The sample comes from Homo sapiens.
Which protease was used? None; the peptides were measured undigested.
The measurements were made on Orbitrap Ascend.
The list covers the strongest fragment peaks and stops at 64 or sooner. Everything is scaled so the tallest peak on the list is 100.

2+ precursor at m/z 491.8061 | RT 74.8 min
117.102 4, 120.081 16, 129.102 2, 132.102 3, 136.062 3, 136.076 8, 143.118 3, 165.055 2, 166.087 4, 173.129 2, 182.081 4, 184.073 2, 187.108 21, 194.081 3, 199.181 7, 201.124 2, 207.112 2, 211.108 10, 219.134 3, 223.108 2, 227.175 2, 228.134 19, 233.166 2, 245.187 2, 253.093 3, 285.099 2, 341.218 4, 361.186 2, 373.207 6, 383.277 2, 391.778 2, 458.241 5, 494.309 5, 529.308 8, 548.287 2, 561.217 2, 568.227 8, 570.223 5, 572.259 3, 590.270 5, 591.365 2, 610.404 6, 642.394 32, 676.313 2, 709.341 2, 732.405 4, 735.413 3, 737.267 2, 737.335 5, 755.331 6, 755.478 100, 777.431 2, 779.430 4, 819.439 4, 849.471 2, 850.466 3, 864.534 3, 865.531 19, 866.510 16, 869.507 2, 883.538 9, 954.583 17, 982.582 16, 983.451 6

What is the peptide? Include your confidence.
VQLLRPGSL (0.99)

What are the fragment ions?
755.48 y7, 642.39 y6, 228.13 b2, 865.53 y8-H2O, 866.51 y8-NH3, 211.11 b2-NH3, 883.54 y8, 529.31 y5, 199.18 internal-LL-CO, 373.21 y4, 610.40 b5, 341.22 b3, 219.13 y2, 132.10 y1, 383.28 internal-LLR, 201.12 y2-H2O, 227.18 internal-LL